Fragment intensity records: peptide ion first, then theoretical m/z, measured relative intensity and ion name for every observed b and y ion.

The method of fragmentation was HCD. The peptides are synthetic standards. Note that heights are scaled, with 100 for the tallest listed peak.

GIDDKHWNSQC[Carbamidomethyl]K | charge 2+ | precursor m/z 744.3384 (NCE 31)
147.113	13	y1
171.113	29	b2
286.140	15	b3
307.143	74	y2
401.167	17	b4
435.202	9	y3
480.211	24	y7++
483.725	2	b8++
522.234	39	y4
527.241	3	b9++
529.262	11	b5
544.259	44	y8++
591.270	8	b10++
601.772	38	y9++
636.277	50	y5
659.286	40	y10++
666.321	11	b6
671.286	13	b11++
715.828	4	y11++
822.356	80	y6
852.400	24	b7
959.415	100	y7
966.443	16	b8
1053.475	11	b9
1087.510	7	y8
1181.533	18	b10
1202.537	7	y9
1317.564	13	y10
1341.564	3	b11

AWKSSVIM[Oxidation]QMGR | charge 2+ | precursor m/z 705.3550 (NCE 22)
175.119	16	y1
258.124	25	b2
386.219	14	b3
473.251	34	b4
560.283	20	b5
576.797	100	y10++
638.275	31	y5
659.351	29	b6
669.836	13	y11++
751.359	58	y6
772.435	35	b7
850.427	23	y7
937.459	30	y8
1024.491	98	y9
1152.586	23	y10

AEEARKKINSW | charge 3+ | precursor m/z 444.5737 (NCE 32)
201.087	36	b2
205.097	37	y1
292.129	27	y2
324.179	2	y5++
330.130	5	b3
406.172	4	y3
407.233	5	b7++
463.775	7	b8++
501.796	30	y8++
520.796	13	b9++
564.312	27	b10++
566.317	100	y9++
630.838	86	y10++
647.351	7	y5
685.363	4	b6
813.458	5	b7
926.542	3	b8
1002.584	3	y8

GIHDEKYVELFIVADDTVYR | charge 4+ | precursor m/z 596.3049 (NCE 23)
171.113	5	b2
175.119	3	y1
219.129	3	y3++
327.166	2	y5++
338.182	18	y2
384.680	2	y6++
420.198	7	y7++
437.251	20	y3
469.733	3	y8++
482.254	2	b12+++
515.277	6	b13+++
538.298	18	y4
538.956	3	b14+++
577.298	7	b15+++
592.801	16	b10++
653.325	21	y5
666.335	70	b11++
722.877	100	b12++
768.352	43	y6
772.411	38	b13++
807.930	7	b14++
839.389	37	y7
865.443	6	b15++
922.957	6	b16++
938.458	6	y8

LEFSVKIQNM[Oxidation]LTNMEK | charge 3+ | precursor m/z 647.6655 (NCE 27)
147.113	12	y1
243.134	71	b2
261.123	3	y4++
276.155	5	y2
390.202	4	b3
407.196	4	y3
521.239	5	y4
622.286	11	y5
683.347	16	y11++
732.881	11	y12++
735.371	8	y6
767.900	2	b13++
776.397	23	y13++
849.931	100	y14++
897.942	6	b15++
914.453	14	y15++
945.540	1	b8
996.449	6	y8
1124.507	5	y9
1237.592	7	y10
1365.687	1	y11

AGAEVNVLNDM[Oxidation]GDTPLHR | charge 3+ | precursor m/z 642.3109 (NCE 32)
129.066	60	b2
156.593	1	y2++
175.119	42	y1
200.103	58	b3
261.661	9	y4++
312.178	38	y2
312.185	38	y5++
329.146	59	b4
398.209	3	y7++
425.262	8	y3
428.214	16	b5
471.727	18	y8++
522.315	100	y4
529.240	16	y9++
542.257	10	b6
586.262	40	y10++
623.362	73	y5
641.325	11	b7
642.804	96	y11++
692.338	26	y12++
738.389	18	y6
749.359	48	y13++
795.411	58	y7
798.894	30	y14++
863.415	11	y15++
898.933	2	y16++
927.444	5	y17++
942.446	26	y8
983.479	2	b10
1057.473	27	y9
1171.516	47	y10
1284.600	25	y11
1383.669	2	y12

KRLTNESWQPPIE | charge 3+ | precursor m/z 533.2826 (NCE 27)
148.060	54	y1
261.145	9	y2
358.197	12	y3
415.230	1	b7++
455.250	35	y4
508.270	7	b8++
572.299	100	b9++
620.825	25	b10++
669.352	21	b11++
725.894	40	b12++
742.421	2	b6
829.453	2	b7
1015.532	2	b8
1143.591	9	b9